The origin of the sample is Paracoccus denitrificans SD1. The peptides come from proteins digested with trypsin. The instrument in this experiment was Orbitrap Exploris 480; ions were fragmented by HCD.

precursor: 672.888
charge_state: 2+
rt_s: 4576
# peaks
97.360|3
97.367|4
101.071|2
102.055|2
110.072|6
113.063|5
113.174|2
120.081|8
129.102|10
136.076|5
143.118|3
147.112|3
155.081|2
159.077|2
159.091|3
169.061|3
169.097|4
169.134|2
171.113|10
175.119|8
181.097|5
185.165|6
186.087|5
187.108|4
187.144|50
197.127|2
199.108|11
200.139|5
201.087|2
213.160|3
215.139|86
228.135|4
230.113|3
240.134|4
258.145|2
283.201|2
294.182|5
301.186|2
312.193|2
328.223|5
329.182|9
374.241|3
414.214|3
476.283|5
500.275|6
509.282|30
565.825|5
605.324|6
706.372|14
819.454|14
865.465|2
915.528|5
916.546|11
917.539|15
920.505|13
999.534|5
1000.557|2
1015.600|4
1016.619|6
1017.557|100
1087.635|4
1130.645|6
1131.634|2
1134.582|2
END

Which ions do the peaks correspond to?
- y1, 175.12
- y4, 476.28
- y5, 605.32
- y6, 706.37
- y7, 819.45
- y8, 920.51
- y9, 1017.56
- y9++, 509.28
- y10, 1130.65
- y10++, 565.83
- b2, 215.14
- b3, 328.22
- y9-H2O++, 500.28
- b2-H2O, 197.13
- a2, 187.14
- PT-CO internal, 171.11
- PT-H2O internal, 181.10
- PT internal, 199.11
- IPT-H2O internal, 294.18
- IPT internal, 312.19
- immonium E, 102.06

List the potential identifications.
1. TLIPTLTETLSR, 99%